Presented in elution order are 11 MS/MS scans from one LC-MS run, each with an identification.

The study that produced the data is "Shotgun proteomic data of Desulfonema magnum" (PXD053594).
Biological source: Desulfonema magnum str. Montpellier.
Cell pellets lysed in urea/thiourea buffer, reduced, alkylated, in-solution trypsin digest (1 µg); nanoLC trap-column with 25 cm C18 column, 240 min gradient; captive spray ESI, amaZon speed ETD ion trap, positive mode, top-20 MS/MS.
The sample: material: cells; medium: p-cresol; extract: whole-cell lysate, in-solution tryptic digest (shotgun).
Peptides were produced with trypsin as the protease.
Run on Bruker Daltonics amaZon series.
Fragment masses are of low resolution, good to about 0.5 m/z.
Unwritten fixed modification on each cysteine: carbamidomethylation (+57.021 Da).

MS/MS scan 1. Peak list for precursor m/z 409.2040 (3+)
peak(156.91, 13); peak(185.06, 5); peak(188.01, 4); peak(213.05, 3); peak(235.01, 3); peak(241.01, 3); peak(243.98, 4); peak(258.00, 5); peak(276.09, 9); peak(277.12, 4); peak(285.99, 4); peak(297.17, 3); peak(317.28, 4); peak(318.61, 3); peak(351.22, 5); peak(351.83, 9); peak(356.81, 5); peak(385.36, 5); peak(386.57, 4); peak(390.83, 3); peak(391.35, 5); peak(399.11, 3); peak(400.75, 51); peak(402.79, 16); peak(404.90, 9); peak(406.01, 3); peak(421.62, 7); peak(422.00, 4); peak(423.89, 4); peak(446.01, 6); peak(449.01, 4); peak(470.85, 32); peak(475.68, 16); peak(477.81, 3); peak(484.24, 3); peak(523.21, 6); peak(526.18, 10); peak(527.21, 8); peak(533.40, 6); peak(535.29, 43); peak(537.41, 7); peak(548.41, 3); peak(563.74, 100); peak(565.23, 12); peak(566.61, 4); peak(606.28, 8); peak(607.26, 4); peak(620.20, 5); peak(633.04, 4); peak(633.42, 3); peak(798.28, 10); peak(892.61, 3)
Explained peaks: 156.91 (b(2)), 276.09 (y(2)), 285.99 (b(3)), 297.17 (b(6)^2+), 317.28 (y(5)^2+), 404.90 (y(3)), 406.01 (y(3) isotope), 470.85 (y(8)^2+), 475.68 (b(9)^2+), 526.18 (y(9)-18^2+), 535.29 (y(9)^2+), 563.74 (y(10)^2+)
Candidates, best first: {"VGEVAHPMEEK": "99%"}

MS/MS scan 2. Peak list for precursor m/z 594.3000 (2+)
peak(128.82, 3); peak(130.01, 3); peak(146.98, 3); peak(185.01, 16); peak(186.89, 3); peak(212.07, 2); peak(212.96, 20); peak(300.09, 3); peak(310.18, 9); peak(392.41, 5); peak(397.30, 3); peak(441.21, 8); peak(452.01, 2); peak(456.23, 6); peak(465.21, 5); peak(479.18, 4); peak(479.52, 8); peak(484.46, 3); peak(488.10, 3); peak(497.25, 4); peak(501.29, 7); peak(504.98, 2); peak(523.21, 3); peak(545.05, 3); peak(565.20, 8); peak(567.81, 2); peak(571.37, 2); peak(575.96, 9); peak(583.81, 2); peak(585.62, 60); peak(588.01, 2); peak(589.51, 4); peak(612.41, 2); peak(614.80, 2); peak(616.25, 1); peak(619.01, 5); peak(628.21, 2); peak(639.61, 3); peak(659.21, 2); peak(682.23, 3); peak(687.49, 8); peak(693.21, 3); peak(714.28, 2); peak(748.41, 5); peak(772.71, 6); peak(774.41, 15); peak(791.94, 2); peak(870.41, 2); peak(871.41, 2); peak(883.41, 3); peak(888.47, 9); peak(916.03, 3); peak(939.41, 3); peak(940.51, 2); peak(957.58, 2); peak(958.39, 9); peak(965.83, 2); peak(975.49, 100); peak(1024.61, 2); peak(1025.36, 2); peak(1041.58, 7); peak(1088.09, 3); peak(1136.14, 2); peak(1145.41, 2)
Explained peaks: 300.09 (b(3)), 310.18 (y(2)), 397.30 (b(4)-17), 479.52 (y(8)-18^2+), 501.29 (b(5)), 545.05 (y(9)^2+), 585.62 (parent-18^2+), 687.49 (y(5)), 774.41 (y(6)), 870.41 (y(7)-18), 888.47 (y(7)), 957.58 (y(8)-18), 958.39 (y(8)-17), 975.49 (y(8)), 1041.58 (b(9))
Candidates, best first: {"VISNSTEFYK": "99%"}

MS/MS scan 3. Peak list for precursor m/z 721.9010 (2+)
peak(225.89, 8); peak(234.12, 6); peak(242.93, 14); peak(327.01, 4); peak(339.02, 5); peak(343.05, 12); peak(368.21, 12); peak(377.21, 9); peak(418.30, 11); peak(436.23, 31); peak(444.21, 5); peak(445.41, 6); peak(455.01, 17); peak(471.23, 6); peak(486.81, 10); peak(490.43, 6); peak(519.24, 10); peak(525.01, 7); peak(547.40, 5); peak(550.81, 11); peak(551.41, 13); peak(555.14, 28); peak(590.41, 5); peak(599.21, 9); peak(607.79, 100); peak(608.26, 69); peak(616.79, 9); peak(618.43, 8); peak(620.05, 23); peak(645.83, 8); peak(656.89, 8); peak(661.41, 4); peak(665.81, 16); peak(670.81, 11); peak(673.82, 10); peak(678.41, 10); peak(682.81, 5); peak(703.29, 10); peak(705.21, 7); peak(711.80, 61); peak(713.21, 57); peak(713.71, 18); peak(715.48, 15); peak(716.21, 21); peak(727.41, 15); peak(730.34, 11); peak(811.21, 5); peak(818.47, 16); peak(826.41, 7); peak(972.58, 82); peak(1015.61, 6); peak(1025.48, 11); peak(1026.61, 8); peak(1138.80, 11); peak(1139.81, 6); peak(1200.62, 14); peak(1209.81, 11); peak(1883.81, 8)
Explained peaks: 234.12 (y(2)), 343.05 (b(3)), 418.30 (y(4)), 471.23 (b(4)), 486.81 (y(10)^2+), 547.40 (y(5)), 550.81 (y(11)^2+), 551.41 (b(5)-17), 607.79 (y(12)^2+), 618.43 (y(6)), 665.81 (y(13)^2+), 713.21 (parent-18^2+), 818.47 (y(8)), 972.58 (y(10)), 1025.48 (b(10)), 1026.61 (b(10) isotope), 1138.80 (b(11)), 1139.81 (b(11) isotope), 1209.81 (b(12))
Candidates, best first: {"LDNKPGSLAEIASK": "99%"}

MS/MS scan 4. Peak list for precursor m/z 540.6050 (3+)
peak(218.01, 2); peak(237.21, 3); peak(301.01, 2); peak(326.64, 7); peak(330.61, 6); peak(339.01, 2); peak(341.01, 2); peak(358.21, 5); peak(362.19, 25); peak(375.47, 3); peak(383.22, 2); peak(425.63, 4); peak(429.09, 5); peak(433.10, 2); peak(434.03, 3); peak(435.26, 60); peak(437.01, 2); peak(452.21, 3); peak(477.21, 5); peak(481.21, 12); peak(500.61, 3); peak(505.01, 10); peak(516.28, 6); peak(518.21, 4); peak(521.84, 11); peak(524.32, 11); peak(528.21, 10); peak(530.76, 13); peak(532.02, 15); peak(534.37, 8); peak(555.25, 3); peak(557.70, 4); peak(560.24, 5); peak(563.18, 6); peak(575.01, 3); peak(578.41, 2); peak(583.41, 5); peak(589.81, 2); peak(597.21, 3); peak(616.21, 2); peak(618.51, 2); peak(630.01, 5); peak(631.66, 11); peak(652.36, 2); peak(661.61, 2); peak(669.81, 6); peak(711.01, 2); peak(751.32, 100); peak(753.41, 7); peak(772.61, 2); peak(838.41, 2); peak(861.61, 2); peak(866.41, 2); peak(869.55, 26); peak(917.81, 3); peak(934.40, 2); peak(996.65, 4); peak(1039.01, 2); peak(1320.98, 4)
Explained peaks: 326.64 (b(6)^2+), 358.21 (y(4)), 429.09 (y(5)), 435.26 (y(9)^2+), 481.21 (b(9)^2+), 521.84 (b(10)-18^2+), 524.32 (y(11)-18^2+), 530.76 (b(10)^2+), 555.25 (b(5)), 560.24 (y(6)), 631.66 (b(12)^2+), 751.32 (b(7)), 869.55 (y(9))
Candidates, best first: {"VTHGCPVPIVMAGGPK": "99%"}

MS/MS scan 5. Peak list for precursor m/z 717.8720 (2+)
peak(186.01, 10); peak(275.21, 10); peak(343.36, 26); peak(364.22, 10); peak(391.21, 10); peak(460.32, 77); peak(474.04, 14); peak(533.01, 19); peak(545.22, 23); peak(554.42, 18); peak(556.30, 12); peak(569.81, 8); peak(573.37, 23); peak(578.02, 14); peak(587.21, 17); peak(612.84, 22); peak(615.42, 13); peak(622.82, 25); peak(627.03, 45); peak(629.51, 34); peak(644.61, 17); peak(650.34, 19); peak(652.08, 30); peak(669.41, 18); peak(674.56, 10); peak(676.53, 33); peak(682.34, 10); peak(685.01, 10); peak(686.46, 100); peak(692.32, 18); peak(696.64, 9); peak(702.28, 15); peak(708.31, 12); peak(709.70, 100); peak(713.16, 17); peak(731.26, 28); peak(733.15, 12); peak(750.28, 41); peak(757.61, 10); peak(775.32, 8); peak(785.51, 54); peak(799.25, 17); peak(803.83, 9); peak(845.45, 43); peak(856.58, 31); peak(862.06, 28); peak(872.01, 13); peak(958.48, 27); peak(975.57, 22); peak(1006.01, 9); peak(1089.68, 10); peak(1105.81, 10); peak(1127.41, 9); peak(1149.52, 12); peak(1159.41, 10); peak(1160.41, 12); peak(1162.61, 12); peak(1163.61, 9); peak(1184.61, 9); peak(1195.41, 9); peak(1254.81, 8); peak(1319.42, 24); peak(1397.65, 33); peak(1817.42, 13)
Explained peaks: 275.21 (y(2)), 460.32 (y(4)), 556.30 (y(5)-17), 573.37 (y(5)), 578.02 (y(11)-18^2+), 644.61 (y(12)^2+), 650.34 (b(6)), 669.41 (y(6)-17), 686.46 (y(6)), 709.70 (parent-17^2+), 731.26 (b(7)-18), 785.51 (y(7)), 845.45 (b(8)-17), 856.58 (y(8)), 958.48 (b(9)-17), 975.57 (b(9)), 1089.68 (b(10))
Candidates, best first: {"FDDNSAVLINAQK": "99%"}

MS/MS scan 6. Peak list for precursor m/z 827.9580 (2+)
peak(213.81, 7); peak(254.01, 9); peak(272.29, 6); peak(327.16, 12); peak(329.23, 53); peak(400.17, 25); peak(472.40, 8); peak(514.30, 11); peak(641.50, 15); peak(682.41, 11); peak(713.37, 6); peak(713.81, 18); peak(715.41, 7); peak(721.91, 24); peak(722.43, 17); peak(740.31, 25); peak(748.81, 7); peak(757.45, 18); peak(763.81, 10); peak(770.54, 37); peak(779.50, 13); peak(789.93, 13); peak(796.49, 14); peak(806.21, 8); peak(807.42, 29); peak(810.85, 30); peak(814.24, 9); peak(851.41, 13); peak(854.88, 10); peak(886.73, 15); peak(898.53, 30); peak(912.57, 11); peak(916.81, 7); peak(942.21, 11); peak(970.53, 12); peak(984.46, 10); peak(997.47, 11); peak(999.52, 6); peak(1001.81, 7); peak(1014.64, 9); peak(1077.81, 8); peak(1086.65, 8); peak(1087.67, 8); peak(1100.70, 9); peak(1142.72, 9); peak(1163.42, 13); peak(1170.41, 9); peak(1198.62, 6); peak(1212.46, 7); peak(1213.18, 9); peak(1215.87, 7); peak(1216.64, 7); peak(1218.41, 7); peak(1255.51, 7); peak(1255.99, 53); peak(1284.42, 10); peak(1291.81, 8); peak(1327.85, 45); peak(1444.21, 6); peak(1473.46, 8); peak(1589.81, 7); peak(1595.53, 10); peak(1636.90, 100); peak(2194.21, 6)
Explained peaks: 327.16 (b(3)), 400.17 (y(4)), 641.50 (y(6)), 715.41 (a(7)), 721.91 (y(14)^2+), 770.54 (y(7)), 796.49 (b(8)-18), 814.24 (b(8)), 912.57 (y(9)), 997.47 (b(10)-17), 999.52 (y(10)), 1014.64 (b(10)), 1100.70 (y(11)), 1142.72 (b(11)), 1198.62 (y(12)-17), 1215.87 (y(12)), 1255.99 (b(12))
Candidates, best first: {"IVNIDTSAAEKLPGVK": "99%"}

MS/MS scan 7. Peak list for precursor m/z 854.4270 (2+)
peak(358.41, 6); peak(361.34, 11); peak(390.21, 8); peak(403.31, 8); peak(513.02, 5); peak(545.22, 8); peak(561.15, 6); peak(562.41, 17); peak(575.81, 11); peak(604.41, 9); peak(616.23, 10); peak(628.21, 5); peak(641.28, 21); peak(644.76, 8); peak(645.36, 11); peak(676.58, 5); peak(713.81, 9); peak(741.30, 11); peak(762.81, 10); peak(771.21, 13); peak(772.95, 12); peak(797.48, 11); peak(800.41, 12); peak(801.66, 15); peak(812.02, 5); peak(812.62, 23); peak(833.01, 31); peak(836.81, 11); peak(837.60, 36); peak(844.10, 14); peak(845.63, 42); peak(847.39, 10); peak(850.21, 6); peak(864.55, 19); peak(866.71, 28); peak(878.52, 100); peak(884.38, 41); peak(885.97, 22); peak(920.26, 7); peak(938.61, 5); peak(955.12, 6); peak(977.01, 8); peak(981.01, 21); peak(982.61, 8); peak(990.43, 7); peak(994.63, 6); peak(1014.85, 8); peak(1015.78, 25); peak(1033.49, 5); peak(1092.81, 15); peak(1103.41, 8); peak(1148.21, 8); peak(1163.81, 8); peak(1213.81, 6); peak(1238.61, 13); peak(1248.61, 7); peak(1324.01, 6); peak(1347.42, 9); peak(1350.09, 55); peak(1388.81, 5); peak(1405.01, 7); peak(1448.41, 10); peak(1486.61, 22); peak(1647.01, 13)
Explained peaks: 361.34 (y(3)), 545.22 (b(5)), 616.23 (b(6)), 645.36 (a(7)), 741.30 (y(14)^2+), 845.63 (parent-18^2+), 920.26 (b(9)), 1033.49 (b(10)), 1092.81 (y(10)), 1163.81 (y(11)), 1248.61 (b(12))
Candidates, best first: {"LLGTCAGCSISQVTLK": "99%"}

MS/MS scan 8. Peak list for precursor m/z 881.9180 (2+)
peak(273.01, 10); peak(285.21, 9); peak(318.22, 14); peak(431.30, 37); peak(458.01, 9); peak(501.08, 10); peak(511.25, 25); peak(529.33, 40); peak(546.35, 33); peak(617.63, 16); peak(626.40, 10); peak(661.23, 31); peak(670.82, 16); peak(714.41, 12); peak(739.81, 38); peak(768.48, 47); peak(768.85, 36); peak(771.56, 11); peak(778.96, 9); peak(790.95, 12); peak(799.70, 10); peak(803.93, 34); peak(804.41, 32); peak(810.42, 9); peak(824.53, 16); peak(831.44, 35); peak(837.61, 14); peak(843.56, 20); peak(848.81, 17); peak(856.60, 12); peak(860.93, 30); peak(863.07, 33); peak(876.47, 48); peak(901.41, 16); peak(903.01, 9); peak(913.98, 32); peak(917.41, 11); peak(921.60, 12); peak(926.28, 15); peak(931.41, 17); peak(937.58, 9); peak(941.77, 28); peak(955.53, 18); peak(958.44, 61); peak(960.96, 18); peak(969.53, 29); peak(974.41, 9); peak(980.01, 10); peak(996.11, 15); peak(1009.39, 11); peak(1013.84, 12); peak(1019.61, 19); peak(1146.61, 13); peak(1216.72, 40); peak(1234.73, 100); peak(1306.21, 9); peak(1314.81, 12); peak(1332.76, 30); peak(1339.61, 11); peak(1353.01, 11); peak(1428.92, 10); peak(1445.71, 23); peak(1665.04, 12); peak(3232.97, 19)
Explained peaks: 285.21 (b(4)), 318.22 (y(3)), 431.30 (y(4)), 511.25 (b(6)-18), 529.33 (b(6)), 546.35 (y(5)), 626.40 (b(7)), 661.23 (y(6)), 739.81 (y(13)^2+), 768.48 (y(14)^2+), 803.93 (y(15)^2+), 824.53 (b(9)-18), 921.60 (y(8)), 937.58 (b(10)-18), 955.53 (b(10)), 1234.73 (y(11)), 1332.76 (b(13)), 1445.71 (b(14))
Candidates, best first: {"VGAGPFPSELFDDIGNK": "99%"}

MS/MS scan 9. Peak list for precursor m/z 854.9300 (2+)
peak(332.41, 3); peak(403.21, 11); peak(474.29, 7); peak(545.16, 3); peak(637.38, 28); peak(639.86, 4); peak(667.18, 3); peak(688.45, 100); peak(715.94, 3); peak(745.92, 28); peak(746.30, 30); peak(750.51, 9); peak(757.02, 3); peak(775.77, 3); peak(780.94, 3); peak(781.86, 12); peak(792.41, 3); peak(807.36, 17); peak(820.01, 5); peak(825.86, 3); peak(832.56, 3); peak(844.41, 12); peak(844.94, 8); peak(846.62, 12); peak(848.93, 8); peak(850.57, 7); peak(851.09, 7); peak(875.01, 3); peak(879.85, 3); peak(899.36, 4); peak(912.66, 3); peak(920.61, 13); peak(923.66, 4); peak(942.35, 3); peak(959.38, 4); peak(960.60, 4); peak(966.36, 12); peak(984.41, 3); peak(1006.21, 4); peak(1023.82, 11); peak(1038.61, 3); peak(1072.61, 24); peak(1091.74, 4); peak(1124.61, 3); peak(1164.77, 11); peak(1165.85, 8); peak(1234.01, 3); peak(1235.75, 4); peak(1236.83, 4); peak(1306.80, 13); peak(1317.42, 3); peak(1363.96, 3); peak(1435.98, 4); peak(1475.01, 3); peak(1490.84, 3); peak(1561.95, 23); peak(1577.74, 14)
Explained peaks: 403.21 (y(4)), 474.29 (y(5)), 637.38 (y(6)), 639.86 (y(12)^2+), 688.45 (y(13)^2+), 746.30 (y(14)^2+), 750.51 (y(7)), 920.61 (y(9)), 1072.61 (b(10)), 1164.77 (y(11)), 1165.85 (y(11) isotope), 1235.75 (b(11)), 1306.80 (b(12)), 1490.84 (y(14))
Candidates, best first: {"AFDPNPFGLIYAGAQK": "99%"}

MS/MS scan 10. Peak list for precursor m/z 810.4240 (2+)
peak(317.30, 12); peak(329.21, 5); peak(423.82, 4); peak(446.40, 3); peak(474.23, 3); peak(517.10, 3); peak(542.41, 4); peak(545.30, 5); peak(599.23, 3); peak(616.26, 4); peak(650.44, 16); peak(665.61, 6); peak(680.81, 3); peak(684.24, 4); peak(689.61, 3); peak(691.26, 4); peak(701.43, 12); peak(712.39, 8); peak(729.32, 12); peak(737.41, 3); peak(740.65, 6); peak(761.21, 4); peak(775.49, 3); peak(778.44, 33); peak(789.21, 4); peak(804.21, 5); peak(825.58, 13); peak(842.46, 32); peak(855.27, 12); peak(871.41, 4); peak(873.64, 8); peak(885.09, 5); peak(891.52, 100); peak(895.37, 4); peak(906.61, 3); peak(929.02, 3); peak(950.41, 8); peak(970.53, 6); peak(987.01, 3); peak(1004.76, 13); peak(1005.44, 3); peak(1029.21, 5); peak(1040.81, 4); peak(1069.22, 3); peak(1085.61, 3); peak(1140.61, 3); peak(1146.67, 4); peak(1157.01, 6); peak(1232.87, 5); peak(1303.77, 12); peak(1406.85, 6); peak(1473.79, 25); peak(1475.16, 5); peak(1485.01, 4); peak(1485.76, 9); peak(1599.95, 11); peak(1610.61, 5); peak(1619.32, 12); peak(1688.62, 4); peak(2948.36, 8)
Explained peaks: 317.30 (y(3)), 474.23 (b(4)), 545.30 (b(5)), 599.23 (b(6)-17), 616.26 (b(6)), 650.44 (y(6)), 701.43 (a(7)), 712.39 (b(7)-17), 729.32 (b(7)), 761.21 (y(14)^2+), 778.44 (y(7)), 825.58 (b(8)-17), 842.46 (b(8)), 873.64 (y(8)-18), 891.52 (y(8)), 970.53 (b(9)), 1004.76 (y(9)), 1085.61 (b(10)), 1146.67 (y(11)), 1303.77 (b(12)), 1406.85 (y(13)), 1473.79 (b(14))
Candidates, best first: {"VNEMAALLQDFAGLK": "99%"}

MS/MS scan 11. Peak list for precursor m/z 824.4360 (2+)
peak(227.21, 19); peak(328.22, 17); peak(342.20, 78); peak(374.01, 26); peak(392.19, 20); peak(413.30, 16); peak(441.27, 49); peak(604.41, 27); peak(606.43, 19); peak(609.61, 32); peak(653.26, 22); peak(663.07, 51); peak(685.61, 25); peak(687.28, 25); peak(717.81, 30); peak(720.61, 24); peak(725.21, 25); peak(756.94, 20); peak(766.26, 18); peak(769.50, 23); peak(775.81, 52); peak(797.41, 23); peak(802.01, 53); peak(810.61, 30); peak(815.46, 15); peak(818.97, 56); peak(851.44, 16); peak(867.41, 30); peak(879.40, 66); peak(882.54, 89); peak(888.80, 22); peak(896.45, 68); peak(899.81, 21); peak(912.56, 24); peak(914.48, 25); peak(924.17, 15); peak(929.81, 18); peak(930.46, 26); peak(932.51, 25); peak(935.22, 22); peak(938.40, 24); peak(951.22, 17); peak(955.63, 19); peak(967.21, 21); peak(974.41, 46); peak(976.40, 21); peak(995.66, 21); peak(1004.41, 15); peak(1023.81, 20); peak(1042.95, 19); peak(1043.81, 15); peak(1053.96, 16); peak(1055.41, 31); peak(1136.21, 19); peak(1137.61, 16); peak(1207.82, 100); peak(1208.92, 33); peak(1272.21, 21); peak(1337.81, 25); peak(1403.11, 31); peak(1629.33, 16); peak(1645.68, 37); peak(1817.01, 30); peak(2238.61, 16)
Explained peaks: 227.21 (b(2)), 342.20 (b(3)), 392.19 (y(3)), 413.30 (a(4)), 441.27 (b(4)), 604.41 (y(10)^2+), 606.43 (y(5)), 653.26 (b(6)), 766.26 (b(7)), 769.50 (y(6)), 815.46 (parent-18^2+), 851.44 (a(8)), 879.40 (b(8)), 882.54 (y(7)), 995.66 (y(8)), 1207.82 (y(10)), 1208.92 (y(10) isotope)
Candidates, best first: {"ILDVPDILYTLNMK": "99%"}